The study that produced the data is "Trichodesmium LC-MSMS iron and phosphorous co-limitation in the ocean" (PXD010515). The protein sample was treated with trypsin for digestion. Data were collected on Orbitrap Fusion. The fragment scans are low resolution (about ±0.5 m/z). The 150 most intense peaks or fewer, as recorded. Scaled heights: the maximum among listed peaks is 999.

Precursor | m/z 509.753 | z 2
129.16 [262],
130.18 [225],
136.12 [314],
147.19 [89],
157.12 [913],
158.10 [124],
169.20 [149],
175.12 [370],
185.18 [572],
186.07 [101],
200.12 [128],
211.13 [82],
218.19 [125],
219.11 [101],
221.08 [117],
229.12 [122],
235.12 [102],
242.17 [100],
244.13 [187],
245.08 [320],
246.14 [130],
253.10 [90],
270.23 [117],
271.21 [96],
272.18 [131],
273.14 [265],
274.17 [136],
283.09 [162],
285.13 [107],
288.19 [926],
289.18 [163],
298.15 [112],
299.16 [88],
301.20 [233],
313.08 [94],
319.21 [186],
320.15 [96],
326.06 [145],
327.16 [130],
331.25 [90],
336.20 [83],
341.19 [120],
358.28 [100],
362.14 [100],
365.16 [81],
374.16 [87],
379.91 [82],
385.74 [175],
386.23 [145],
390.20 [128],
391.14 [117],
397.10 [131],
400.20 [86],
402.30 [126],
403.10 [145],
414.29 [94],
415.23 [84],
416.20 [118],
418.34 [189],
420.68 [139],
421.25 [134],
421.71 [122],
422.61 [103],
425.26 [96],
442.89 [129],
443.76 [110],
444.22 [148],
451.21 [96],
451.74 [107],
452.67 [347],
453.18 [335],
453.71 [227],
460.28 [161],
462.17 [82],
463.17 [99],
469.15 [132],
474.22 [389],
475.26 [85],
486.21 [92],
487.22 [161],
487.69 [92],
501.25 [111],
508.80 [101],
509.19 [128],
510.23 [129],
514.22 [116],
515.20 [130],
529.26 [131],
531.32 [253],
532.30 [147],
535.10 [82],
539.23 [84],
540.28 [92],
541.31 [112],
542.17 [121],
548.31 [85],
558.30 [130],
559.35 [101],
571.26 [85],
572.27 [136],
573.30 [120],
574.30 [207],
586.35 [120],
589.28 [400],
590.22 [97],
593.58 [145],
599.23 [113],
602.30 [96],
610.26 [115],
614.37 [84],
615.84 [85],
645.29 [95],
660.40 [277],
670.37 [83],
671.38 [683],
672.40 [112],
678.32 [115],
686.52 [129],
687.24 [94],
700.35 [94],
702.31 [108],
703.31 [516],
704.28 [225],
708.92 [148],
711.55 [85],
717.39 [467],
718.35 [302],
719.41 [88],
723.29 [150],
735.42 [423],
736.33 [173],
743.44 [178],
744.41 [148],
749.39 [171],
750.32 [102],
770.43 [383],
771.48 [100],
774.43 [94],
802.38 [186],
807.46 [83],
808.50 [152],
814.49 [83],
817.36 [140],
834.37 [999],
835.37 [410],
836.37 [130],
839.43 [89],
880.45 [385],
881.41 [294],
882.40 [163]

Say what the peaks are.
157.12 a2, 175.12 y1, 185.18 b2, 288.19 y2 or a3, 298.15 b3-H2O, 474.22 y4, 475.26 y4 iso1, 589.28 y5, 590.22 y5 iso1, 599.23 b6-NH3, 703.31 y6, 704.28 y6 iso1, 834.37 y7, 835.37 y7 iso1

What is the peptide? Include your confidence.
- AIMNDADLR (confident, 99%)